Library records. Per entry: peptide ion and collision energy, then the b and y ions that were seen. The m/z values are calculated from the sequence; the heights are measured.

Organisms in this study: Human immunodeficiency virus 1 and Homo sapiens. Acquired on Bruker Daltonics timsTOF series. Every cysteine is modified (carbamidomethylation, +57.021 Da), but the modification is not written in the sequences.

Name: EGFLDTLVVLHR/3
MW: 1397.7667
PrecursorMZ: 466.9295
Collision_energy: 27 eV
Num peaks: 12
312.178 43 y2
334.140 90 b3
368.745 52 y6^2
425.262 54 y3
476.782 57 y8^2
524.330 35 y4
533.324 51 y9^2
562.251 57 b5
623.399 57 y5
736.483 100 y6
837.531 32 y7
952.557 44 y8

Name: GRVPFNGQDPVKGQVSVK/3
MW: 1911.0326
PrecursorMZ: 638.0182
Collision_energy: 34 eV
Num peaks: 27
313.198 43 b3
364.696 43 b7^2
373.232 48 y7^2
422.766 85 y8^2
428.725 46 b8^2
432.282 46 y4
471.293 46 y9^2
486.238 43 b9^2
528.806 90 y10^2
534.765 38 b10^2
557.319 41 b5
560.340 36 y5
617.362 100 y6
621.346 100 y12^2
671.362 48 b6
676.857 40 b13^2
728.384 30 b7
740.886 59 b14^2
745.457 41 y7
800.428 59 y15^2
844.525 38 y8
856.442 57 b8
928.013 46 y17^2
941.578 43 y9
971.469 93 b9
1056.605 77 y10
1167.591 35 b11

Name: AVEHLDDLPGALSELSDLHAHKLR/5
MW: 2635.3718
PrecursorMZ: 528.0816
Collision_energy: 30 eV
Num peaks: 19
381.230 76 y6^2
390.680 52 b7^2
437.214 40 b4
437.772 26 y7^2
495.286 100 y8^2
524.259 91 b10^2
538.802 50 y9^2
550.298 55 b5
553.357 42 y4
595.344 100 y10^2
624.394 33 y5
659.865 44 y11^2
665.325 39 b6
703.381 81 y12^2
761.453 50 y6
780.352 52 b7
893.436 38 b8
989.564 74 y8
1076.596 68 y9

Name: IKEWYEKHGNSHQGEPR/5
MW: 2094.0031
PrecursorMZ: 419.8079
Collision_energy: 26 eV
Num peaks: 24
272.172 23 y2
293.651 24 y5^2
362.180 26 y6^2
371.229 13 b3
401.214 15 y3
405.696 20 y7^2
458.236 77 y4
491.228 34 y9^2
557.308 14 b4
557.788 39 b8^2
559.758 100 y10^2
586.294 28 y5
586.298 52 b9^2
623.805 12 y11^2
688.327 21 y12^2
720.372 9 b5
723.353 26 y6
755.365 17 b12^2
769.858 16 y13^2
810.385 12 y7
924.428 17 y8
927.419 11 y15^2
981.450 12 y9
1118.509 11 y10

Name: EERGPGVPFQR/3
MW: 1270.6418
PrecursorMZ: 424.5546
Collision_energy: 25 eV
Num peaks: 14
274.153 65 y4^2
303.178 63 y2
313.648 53 b6^2
363.182 41 b7^2
415.194 46 b3
450.246 93 y3
472.215 31 b4
507.286 77 y9^2
547.299 85 y4
571.807 54 y10^2
626.289 100 b6
646.367 24 y5
703.389 30 y6
725.358 52 b7

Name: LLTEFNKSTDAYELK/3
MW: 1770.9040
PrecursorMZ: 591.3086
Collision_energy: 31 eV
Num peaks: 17
260.197 37 y2
389.239 37 y3
457.266 46 b4
552.303 43 y4
575.293 68 b10^2
584.796 62 y10^2
623.340 63 y5
658.330 85 y11^2
722.851 88 y12^2
738.367 64 y6
773.375 100 y13^2
813.406 74 b14^2
829.917 41 y14^2
839.415 35 y7
926.447 40 y8
933.504 52 b8
1054.542 44 y9

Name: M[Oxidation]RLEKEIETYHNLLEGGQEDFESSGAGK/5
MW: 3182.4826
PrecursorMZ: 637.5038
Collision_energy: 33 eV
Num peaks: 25
332.193 37 y4
419.225 53 y5
458.750 59 b7^2
506.257 87 y6
523.271 36 b8^2
546.270 33 b4
573.795 46 b9^2
577.752 72 y11^2
634.773 37 y13^2
635.299 100 y7
655.326 28 b10^2
723.856 33 b11^2
755.836 33 y15^2
780.877 59 b12^2
782.368 38 y8
837.419 46 b13^2
893.961 30 b14^2
897.395 55 y9
916.492 30 b7
958.483 38 b15^2
986.993 30 b16^2
1015.504 30 b17^2
1079.533 38 b18^2
1144.055 40 b19^2
1201.568 50 b20^2

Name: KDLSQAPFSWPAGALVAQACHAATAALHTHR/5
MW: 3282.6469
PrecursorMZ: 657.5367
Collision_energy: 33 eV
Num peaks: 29
312.178 43 y2
370.701 38 b7^2
413.226 48 y3
453.749 75 y8^2
489.267 29 y9^2
524.786 39 y10^2
550.284 58 y4
593.315 44 y11^2
643.341 77 b6
663.369 50 y5
664.835 46 b12^2
673.331 26 y12^2
708.849 40 y13^2
734.406 45 y6
772.879 30 y14^2
805.443 37 y7
808.397 32 y15^2
857.931 100 y16^2
870.459 36 b17^2
887.462 38 b8
906.490 44 y8
914.473 32 y17^2
974.494 46 b9
977.528 38 y9
978.503 26 y19^2
1014.021 33 y20^2
1048.565 32 y10
1062.548 28 y21^2
1160.573 43 b10

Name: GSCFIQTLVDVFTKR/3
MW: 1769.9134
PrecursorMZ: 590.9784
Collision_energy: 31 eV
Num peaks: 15
404.262 50 y3
432.751 100 y7^2
452.160 58 b4
489.293 76 y8^2
539.816 58 y9^2
551.330 45 y4
565.244 64 b5
603.846 54 y10^2
650.398 42 y5
660.388 49 y11^2
733.922 50 y12^2
765.425 36 y6
864.494 76 y7
977.578 47 y8
1078.625 59 y9

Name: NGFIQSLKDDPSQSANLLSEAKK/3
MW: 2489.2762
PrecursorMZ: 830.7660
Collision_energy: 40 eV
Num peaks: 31
319.140 74 b3
346.245 37 y3
432.224 21 b4
487.287 27 y9^2
530.803 28 y10^2
560.283 24 b5
562.320 86 y5
594.833 24 y11^2
638.349 21 y12^2
647.315 53 b6
651.820 100 b12^2
675.404 37 y6
686.875 24 y13^2
715.849 44 b13^2
744.389 29 y14^2
759.365 39 b14^2
788.488 52 y7
851.905 45 b16^2
865.950 48 y16^2
902.531 33 y8
908.447 29 b17^2
922.492 48 y17^2
964.989 30 b18^2
966.008 40 y18^2
973.568 32 y9
1030.037 72 y19^2
1060.600 24 y10
1086.579 29 y20^2
1118.548 43 b10
1188.624 29 y22^2
1302.632 22 b12

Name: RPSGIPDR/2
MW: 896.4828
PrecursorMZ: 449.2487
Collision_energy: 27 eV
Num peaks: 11
254.161 14 b2
290.146 22 y2
387.199 30 y3
398.215 19 b4
500.283 22 y4
511.299 54 b5
557.304 31 y5
608.352 16 b6
644.336 17 y6
723.378 100 b7
741.389 76 y7

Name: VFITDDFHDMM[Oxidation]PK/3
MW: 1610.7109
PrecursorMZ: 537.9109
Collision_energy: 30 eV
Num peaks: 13
244.166 40 y2
247.144 44 b2
461.202 100 y7^2
518.715 43 y8^2
522.241 24 y4
576.228 31 y9^2
626.752 54 y10^2
637.268 37 y5
683.294 87 y11^2
756.828 29 y12^2
774.327 33 y6
921.396 28 y7
1252.497 24 y10

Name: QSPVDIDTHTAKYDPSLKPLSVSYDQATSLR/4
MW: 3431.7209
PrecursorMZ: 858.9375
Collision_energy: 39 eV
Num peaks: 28
216.098 53 b2
288.203 47 y2
476.283 44 y4
497.235 53 b9^2
527.246 29 b5
547.320 44 y5
570.288 41 y10^2
675.378 42 y6
718.873 54 y13^2
755.357 79 b7
782.920 41 y14^2
790.405 35 y7
856.405 36 b8
878.413 100 b16^2
931.505 69 y17^2
953.469 86 y8
989.018 42 y18^2
993.464 67 b9
999.002 60 b18^2
1040.501 54 y9
1047.529 35 b19^2
1070.550 38 y19^2
1094.511 36 b10
1104.071 79 b20^2
1139.569 37 y10
1170.116 59 y21^2
1240.637 94 b23^2
1436.738 54 y13